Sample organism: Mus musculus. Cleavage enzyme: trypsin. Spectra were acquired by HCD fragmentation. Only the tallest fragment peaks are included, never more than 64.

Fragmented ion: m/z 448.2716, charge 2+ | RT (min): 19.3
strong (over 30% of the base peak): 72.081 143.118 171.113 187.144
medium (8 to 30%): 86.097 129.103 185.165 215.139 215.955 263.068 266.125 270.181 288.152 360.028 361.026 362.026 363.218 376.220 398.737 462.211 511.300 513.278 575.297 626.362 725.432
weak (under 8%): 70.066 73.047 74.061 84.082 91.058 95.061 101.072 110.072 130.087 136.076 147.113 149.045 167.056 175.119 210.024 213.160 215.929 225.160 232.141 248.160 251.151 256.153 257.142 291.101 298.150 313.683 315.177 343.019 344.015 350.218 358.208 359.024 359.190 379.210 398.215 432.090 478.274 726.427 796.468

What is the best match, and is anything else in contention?
#1 VAVIHQTK - near certain

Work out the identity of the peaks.
immonium V: 72.081
immonium T: 74.061
immonium K-NH3: 84.082
immonium L/I: 86.097
immonium Q: 101.072
immonium H: 110.072
y1-H2O: 129.103
y1-NH3: 130.087
a2: 143.118
y1: 147.113
b2: 171.113
int. VI-CO: 185.165
int. VI: 213.160
y2: 248.160
int. IH: 251.151
y4++: 257.142
int. HQ: 266.125
b3: 270.181
y5++: 313.683
int. VIH: 350.218
y3-H2O: 358.208
y3-NH3: 359.190
y6++: 363.218
y3: 376.220
int. IHQ: 379.210
y7++: 398.737
int. VIHQ: 478.274
y4: 513.278
y5: 626.362
y6: 725.432
y7: 796.468